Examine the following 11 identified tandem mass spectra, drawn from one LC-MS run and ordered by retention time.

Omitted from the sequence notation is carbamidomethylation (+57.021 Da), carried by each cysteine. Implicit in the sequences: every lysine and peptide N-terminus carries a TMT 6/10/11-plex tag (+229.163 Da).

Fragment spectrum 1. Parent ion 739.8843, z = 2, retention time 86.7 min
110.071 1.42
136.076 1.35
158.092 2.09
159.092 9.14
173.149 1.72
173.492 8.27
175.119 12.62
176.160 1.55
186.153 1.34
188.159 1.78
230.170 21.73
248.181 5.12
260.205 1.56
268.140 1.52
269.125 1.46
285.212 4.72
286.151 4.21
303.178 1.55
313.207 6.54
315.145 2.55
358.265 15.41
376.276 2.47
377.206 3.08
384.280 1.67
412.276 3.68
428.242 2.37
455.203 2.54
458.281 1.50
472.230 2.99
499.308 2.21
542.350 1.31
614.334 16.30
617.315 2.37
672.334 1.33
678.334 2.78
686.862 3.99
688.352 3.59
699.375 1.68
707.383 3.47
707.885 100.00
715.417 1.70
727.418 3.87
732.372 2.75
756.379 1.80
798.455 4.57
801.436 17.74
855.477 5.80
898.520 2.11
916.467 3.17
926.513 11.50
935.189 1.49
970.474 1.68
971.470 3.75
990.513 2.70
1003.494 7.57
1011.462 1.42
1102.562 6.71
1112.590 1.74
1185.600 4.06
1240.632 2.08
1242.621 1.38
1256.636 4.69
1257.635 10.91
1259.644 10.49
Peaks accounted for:
175.12  y1
303.18  y2
617.32  y5
688.35  y6
801.44  y7
916.47  y8
1003.49  y9
1102.56  y10
377.21  b1
678.33  b4
990.51  b8
158.09  y1-NH3
286.15  y2-NH3
472.23  y3-NH3
412.28  b2-CH4SO
499.31  b3-CH4SO
614.33  b4-CH4SO
727.42  b5-CH4SO
798.46  b6-CH4SO
855.48  b7-CH4SO
926.51  b8-CH4SO
1112.59  b9-CH4SO
707.89  precursor-CH4SO²⁺
315.15  int(GAW)
159.09  imm(W)
230.17  tag ion
Peptide call: M[+15.9949]VSDIAGAWQR 99%
PTMs: oxidation on M1; Molecular formula: C61[13C]4H104N17[15N]O19S; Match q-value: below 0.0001; Precursor neutral mass: 1477.754 Da

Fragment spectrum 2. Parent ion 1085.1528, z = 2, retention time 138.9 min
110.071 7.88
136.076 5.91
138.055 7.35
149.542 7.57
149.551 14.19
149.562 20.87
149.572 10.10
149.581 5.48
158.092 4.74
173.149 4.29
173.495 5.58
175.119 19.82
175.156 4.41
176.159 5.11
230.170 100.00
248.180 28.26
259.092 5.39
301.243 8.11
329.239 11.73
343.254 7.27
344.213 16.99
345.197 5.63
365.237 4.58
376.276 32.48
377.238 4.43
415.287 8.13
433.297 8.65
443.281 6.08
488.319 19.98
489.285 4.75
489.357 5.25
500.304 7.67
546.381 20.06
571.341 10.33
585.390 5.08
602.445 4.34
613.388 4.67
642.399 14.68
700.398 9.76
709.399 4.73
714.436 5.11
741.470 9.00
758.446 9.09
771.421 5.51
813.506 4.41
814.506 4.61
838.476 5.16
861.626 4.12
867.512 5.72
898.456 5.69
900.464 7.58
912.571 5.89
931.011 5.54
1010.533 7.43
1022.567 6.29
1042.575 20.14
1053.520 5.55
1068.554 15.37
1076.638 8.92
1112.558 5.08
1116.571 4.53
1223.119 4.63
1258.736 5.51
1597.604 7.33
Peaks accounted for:
175.12  y1
488.32  y4
700.40  y6
329.24  b1
500.30  b3
613.39  b4
714.44  b5
813.51  b6
912.57  b7
158.09  y1-NH3
301.24  a1
585.39  a4
1076.64  precursor-NH3²⁺
230.17  tag ion
814.51  b6+i
Peptide call: VGNLTVVAKEPDSILR 98%
PTMs: only the fixed ones; Molecular formula: C91[13C]8H171N23[15N]2O28; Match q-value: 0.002; Precursor neutral mass: 2168.291 Da

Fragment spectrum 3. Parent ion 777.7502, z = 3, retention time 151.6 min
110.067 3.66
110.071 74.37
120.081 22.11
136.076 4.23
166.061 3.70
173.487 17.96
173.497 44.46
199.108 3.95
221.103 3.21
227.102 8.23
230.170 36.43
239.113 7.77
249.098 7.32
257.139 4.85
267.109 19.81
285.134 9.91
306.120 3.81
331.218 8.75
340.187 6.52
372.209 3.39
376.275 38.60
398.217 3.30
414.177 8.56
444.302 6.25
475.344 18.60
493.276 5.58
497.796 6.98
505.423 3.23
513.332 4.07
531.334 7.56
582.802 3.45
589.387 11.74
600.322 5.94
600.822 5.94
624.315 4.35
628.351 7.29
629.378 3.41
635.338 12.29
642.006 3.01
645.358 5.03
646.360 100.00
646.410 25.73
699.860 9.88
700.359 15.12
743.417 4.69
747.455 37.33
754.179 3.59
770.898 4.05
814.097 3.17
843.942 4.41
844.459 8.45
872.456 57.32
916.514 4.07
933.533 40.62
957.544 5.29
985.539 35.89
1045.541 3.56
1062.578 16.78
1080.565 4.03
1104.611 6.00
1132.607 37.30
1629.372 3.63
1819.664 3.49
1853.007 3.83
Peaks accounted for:
376.28  y1
475.34  y2
589.39  y3
646.41  y4
747.46  y5
933.53  y6
1062.58  y7
600.32  y8²⁺
331.22  b1
444.30  b2
531.33  b3
646.36  b4
743.42  b5
872.46  b6
985.54  b7
1132.61  b8
635.34  b9²⁺
699.86  b10²⁺
629.38  y4-NH3
916.51  y6-NH3
628.35  b4-H2O
844.46  a6
957.54  a7
1104.61  a8
199.11  int(PE-CO)
227.10  int(PE)
239.11  int(HE-CO)
249.10  int(HE-H2O)
257.14  int(FH-CO)
267.11  int(HE)
285.13  int(FH)
340.19  int(PEL)
398.22  int(LFH)
414.18  int(FHE)
624.32  int(PELFH)
110.07  imm(H)
120.08  imm(F)
230.17  tag ion
600.82  y8²⁺+i
700.36  b10²⁺+i
Peptide call: TLSDPELFHEWTGNVK 99%
PTMs: only the fixed ones; Molecular formula: C101[13C]8H165N23[15N]2O31; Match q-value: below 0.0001; Precursor neutral mass: 2330.229 Da

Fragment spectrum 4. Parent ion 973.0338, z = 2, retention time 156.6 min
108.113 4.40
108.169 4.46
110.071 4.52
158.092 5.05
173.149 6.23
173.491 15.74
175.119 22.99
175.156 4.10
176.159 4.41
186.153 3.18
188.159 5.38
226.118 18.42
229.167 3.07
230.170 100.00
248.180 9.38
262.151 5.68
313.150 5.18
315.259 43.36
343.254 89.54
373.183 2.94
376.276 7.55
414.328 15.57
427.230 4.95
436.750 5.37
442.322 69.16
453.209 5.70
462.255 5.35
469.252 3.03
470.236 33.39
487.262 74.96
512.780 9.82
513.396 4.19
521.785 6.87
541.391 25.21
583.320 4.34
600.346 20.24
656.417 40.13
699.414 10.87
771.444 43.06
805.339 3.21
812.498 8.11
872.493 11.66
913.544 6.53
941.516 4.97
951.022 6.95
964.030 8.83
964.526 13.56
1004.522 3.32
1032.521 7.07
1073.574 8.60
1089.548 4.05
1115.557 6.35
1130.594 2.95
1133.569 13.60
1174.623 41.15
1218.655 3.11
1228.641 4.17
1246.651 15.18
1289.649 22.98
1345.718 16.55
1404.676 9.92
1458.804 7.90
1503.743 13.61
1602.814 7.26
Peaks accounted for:
175.12  y1
262.15  y2
487.26  y4
600.35  y5
699.41  y6
812.50  y7
913.54  y8
1073.57  y9
1174.62  y10
1289.65  y11
1404.68  y12
1503.74  y13
1602.81  y14
343.25  b1
442.32  b2
541.39  b3
656.42  b4
771.44  b5
872.49  b6
1032.52  b7
1133.57  b8
1246.65  b9
1345.72  b10
1458.80  b11
158.09  y1-NH3
373.18  y3-NH3
469.25  y4-H2O
470.24  y4-NH3
583.32  y5-NH3
1115.56  b8-H2O
1228.64  b9-H2O
315.26  a1
414.33  a2
513.40  a3
1004.52  a7
1218.66  a9
964.03  precursor-H2O²⁺
964.53  precursor-NH3²⁺
226.12  int(PQ)
313.15  int(PQS)
230.17  tag ion
Peptide call: LVVDDTCTLVIPQSR 99%
PTMs: only the fixed ones; Molecular formula: C81[13C]4H146N21[15N]O27S; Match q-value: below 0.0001; Precursor neutral mass: 1944.053 Da

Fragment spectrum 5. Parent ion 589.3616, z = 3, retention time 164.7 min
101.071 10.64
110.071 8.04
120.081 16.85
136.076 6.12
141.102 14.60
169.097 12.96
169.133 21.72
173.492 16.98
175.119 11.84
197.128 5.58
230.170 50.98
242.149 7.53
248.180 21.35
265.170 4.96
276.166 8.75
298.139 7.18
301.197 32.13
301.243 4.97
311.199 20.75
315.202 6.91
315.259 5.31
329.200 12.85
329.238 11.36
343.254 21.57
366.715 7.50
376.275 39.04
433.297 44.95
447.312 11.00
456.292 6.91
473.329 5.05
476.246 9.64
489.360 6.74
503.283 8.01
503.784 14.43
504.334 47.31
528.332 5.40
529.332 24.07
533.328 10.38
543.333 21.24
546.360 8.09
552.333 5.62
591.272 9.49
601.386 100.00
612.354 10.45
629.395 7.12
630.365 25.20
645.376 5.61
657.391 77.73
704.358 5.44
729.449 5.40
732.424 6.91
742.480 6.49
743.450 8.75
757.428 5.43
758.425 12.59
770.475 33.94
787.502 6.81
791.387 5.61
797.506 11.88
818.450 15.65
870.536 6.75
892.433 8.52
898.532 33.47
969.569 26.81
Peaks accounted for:
376.28  y1
433.30  y2
504.33  y3
601.39  y4
301.20  y4²⁺
797.51  y6
343.25  b1
529.33  b2
657.39  b3
770.48  b4
898.53  b5
969.57  b6
315.26  a1
629.40  a3
742.48  a4
870.54  a5
141.10  int(AP-CO)
169.10  int(AP)
169.13  int(PV-CO)
197.13  int(PV)
242.15  int(QL)
101.07  imm(Q)
230.17  tag ion
Peptide call: LWQLQAPVPAGK 99%
PTMs: only the fixed ones; Molecular formula: C78[13C]8H138N18[15N]2O19; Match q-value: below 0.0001; Precursor neutral mass: 1765.063 Da

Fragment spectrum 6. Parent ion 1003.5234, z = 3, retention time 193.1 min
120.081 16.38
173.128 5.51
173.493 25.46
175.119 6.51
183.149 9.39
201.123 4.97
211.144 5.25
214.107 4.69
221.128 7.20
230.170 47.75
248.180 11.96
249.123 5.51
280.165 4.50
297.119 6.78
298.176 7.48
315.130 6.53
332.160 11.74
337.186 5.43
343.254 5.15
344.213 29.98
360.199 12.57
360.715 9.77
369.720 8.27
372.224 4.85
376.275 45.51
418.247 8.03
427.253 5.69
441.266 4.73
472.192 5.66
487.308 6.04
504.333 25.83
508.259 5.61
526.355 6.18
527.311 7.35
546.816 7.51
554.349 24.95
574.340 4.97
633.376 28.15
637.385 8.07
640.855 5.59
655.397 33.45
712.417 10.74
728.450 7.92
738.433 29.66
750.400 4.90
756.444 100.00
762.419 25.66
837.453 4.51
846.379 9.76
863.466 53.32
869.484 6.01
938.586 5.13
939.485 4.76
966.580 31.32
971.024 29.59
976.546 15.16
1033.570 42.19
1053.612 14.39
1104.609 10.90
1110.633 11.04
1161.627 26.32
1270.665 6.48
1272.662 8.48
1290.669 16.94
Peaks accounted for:
376.28  y1
504.33  y2
633.38  y3
762.42  y4
863.47  y5
976.55  y6
1033.57  y7
1104.61  y8
1161.63  y9
1290.67  y10
344.21  b1
441.27  b2
554.35  b3
655.40  b4
756.44  b5
966.58  b7
1053.61  b8
1110.63  b9
1270.67  b10
487.31  y2-NH3
1272.66  y10-H2O
637.39  b4-H2O
738.43  b5-H2O
526.36  a3
728.45  a5
938.59  a7
173.13  int(LS-CO)
183.15  int(PL-CO)
201.12  int(LS)
211.14  int(PL)
221.13  int(TF-CO)
249.12  int(TF)
280.17  int(PLS-H2O)
298.18  int(PLS)
315.13  int(EGAG)
120.08  imm(F)
230.17  tag ion
Peptide call: NPLTTPLSGCTFTVEGAGLTEEQK 99%
PTMs: only the fixed ones; Molecular formula: C125[13C]8H216N30[15N]2O44S; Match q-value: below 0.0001; Precursor neutral mass: 3007.548 Da

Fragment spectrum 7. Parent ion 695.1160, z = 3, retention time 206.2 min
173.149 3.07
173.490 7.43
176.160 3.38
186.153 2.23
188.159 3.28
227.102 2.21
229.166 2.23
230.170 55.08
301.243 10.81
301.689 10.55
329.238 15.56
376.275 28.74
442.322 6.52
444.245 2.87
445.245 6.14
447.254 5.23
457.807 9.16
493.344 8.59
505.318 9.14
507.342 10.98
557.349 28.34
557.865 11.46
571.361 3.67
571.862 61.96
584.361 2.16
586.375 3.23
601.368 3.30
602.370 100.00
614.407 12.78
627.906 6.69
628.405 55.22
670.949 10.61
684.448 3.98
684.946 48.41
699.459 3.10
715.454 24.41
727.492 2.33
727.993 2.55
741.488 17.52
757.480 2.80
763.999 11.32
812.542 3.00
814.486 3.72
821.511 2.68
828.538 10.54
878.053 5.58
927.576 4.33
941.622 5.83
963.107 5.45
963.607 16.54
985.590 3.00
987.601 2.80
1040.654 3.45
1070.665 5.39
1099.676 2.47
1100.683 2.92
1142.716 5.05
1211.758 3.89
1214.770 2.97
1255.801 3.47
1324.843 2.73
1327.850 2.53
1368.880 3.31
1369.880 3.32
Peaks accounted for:
376.28  y1
505.32  y2
602.37  y3
301.69  y3²⁺
715.45  y4
828.54  y5
941.62  y6
1070.67  y7
764.00  y9²⁺
821.51  y10²⁺
878.05  y11²⁺
329.24  b1
442.32  b2
557.35  b3
457.81  b4²⁺
507.34  b5²⁺
1142.72  b6
571.86  b6²⁺
1255.80  b7
628.41  b7²⁺
1368.88  b8
684.95  b8²⁺
741.49  b9²⁺
584.36  y3-H2O
301.24  a1
227.10  int(PE)
586.38  int(LDK)
699.46  int(KVEL)
230.17  tag ion
1369.88  b8+i
Peptide call: VLDKVELLLPEK 99%
PTMs: only the fixed ones; Molecular formula: C89[13C]12H174N17[15N]3O25; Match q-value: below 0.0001; Precursor neutral mass: 2082.326 Da

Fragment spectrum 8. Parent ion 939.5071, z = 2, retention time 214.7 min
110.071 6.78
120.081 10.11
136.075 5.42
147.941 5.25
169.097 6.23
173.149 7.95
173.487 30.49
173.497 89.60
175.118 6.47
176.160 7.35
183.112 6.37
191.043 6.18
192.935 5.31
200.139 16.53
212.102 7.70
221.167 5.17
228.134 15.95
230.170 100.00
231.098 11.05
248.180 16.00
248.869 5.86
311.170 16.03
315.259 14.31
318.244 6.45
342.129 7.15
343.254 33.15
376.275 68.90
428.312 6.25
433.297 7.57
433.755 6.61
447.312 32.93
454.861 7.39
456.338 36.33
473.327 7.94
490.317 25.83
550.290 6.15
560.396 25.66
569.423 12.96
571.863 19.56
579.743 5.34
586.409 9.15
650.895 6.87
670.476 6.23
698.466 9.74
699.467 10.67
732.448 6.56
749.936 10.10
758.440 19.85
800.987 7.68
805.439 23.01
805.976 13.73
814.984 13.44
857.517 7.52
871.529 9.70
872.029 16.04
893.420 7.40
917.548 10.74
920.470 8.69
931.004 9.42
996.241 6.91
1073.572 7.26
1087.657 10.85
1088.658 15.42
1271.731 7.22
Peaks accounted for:
376.28  y1
433.30  y2
490.32  y3
805.44  y5
920.47  y6
343.25  b1
456.34  b2
569.42  b3
698.47  b4
1073.57  b7
315.26  a1
230.17  tag ion
Peptide call: LLIEMEDWEGGK 99%
PTMs: only the fixed ones; Molecular formula: C79[13C]8H138N16[15N]2O25S; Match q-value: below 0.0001; Precursor neutral mass: 1877.000 Da

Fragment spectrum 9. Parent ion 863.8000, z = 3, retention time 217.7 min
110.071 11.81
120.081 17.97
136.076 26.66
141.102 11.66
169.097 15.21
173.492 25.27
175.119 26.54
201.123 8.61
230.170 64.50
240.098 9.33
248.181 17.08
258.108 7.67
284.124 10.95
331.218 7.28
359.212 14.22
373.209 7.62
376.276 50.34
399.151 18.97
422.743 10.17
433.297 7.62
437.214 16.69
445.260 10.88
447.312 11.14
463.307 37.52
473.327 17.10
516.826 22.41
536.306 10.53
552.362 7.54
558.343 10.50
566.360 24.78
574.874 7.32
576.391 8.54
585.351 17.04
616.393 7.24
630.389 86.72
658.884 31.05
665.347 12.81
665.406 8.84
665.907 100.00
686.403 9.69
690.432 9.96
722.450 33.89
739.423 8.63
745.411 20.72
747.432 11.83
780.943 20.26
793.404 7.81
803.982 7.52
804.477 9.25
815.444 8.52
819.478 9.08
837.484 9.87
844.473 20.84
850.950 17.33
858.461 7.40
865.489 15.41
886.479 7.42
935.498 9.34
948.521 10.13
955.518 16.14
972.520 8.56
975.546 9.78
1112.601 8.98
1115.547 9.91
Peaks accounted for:
376.28  y1
463.31  y2
576.39  y3
690.43  y4
819.48  y5
948.52  y6
331.22  b1
745.41  b5
844.47  b6
230.17  tag ion
Peptide call: TPM[+15.9949]GIVLDALEQQEENISK 99%
PTMs: oxidation on M3; Molecular formula: C106[13C]8H191N25[15N]2O38S; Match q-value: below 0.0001; Precursor neutral mass: 2588.378 Da
Apparently also in the isolation window: NTLQEANDILNNLKDFDR (3+), giving y1 175.12, y3 437.21, b2 445.26, b3 558.34, b4 686.40, b5 815.44, b6 886.48, b8 1115.55

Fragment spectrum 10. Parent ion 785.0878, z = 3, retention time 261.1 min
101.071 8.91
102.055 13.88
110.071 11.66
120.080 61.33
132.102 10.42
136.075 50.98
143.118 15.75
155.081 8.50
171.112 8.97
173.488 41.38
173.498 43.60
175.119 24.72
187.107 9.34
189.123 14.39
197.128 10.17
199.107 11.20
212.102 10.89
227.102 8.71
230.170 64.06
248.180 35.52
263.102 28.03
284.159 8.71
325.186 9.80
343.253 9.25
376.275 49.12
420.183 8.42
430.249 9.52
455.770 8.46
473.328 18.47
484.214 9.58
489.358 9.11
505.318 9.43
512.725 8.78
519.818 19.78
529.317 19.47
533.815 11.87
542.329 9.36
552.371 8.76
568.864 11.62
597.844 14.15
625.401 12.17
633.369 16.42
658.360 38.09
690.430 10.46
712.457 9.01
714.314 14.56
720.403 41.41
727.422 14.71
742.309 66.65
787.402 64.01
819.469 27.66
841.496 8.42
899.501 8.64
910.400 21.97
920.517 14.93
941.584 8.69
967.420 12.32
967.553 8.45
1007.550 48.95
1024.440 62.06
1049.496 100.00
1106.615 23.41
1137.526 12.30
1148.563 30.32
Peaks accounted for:
175.12  y1
633.37  y5
720.40  y6
819.47  y7
920.52  y8
1007.55  y9
1106.62  y10
430.25  b2
529.32  b3
658.36  b4
787.40  b5
1049.50  b7
1148.56  b8
284.16  int(VSP)
102.06  imm(E)
120.08  imm(F)
230.17  tag ion
Peptide call: AEVEEFDVVVSTVSPTFIR 99%
PTMs: only the fixed ones; Molecular formula: C104[13C]4H170N23[15N]O34; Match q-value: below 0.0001; Precursor neutral mass: 2352.242 Da

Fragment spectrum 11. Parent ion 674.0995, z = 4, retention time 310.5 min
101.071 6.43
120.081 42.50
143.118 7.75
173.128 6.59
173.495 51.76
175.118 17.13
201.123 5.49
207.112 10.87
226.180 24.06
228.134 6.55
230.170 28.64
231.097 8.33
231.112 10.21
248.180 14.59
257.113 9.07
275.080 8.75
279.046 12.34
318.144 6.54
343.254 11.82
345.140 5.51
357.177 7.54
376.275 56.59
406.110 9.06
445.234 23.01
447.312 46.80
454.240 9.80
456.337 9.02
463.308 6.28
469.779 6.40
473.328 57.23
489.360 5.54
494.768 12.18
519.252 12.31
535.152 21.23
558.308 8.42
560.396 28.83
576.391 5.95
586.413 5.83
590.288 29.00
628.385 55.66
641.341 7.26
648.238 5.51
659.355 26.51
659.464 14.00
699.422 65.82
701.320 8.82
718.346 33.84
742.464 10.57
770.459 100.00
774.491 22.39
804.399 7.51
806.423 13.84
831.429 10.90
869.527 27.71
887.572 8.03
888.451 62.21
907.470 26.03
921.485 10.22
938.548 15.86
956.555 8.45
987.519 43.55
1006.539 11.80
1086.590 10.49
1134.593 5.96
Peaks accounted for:
175.12  y1
519.25  y4
590.29  y5
718.35  y6
831.43  y7
888.45  y8
987.52  y9
1086.59  y10
343.25  b1
456.34  b2
628.39  b4
699.42  b5
770.46  b6
869.53  b7
956.56  b8
701.32  y6-NH3
938.55  b8-H2O
742.46  a6
231.10  int(TE)
275.08  int(NC)
345.14  int(TEN)
357.18  int(LGDA)
101.07  imm(Q)
120.08  imm(F)
230.17  tag ion
Peptide call: LLGDAAVSFTENCVVGIQANTER 99%
PTMs: only the fixed ones; Molecular formula: C112[13C]4H190N31[15N]O39S; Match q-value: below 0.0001; Precursor neutral mass: 2692.369 Da

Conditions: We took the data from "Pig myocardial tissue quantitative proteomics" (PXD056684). The sample was prepared from Sus scrofa domesticus. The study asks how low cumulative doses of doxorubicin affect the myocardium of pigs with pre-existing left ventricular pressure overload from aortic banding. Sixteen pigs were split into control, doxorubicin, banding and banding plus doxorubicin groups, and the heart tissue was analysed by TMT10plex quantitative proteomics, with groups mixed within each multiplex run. Conditions of this sample: strain: Large White; material: myocardial tissue. The protease here was trypsin. Precursors were fragmented using HCD; instrument: Orbitrap Fusion.